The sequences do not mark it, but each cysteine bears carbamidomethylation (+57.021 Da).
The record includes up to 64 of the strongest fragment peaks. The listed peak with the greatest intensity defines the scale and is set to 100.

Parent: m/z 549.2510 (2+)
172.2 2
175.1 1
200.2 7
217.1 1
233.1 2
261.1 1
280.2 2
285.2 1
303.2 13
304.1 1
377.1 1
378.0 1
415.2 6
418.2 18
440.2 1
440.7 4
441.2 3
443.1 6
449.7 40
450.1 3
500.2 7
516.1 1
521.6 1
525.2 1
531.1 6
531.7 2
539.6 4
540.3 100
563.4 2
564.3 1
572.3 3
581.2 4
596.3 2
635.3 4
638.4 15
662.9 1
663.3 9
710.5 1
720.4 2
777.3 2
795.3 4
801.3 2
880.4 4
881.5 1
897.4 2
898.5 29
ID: QAPYGYDQR
Certainty: 99%
Competing matches: -
Explained intensity: 81%; Bonds covered: 5 of 8; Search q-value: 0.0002; Observed mass: 1096.487 Da
Fragment annotation: 303.2 y2; 418.2 y3; 581.2 y4; 638.4 y5; 898.5 y7; 449.7 y7(2+); 200.2 b2; 795.3 b7; 880.4 y7-18; 440.7 y7-18(2+); 443.1 b4-17; 500.2 b5-17; 663.3 b6-17; 777.3 b7-18; 540.3 prec-18(2+); 881.5 y7-18 M+1

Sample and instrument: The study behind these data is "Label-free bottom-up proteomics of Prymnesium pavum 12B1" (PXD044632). The origin of the sample is Prymnesium parvum. Recorded for this sample: strain: 12B1; material: lyophilized cell pellet; extract: tryptic peptides (urea/SDS lysate). Protease used: trypsin. MS/MS on Orbitrap Fusion, fragmentation by CID. Expect fragment mass errors of up to 0.5 m/z.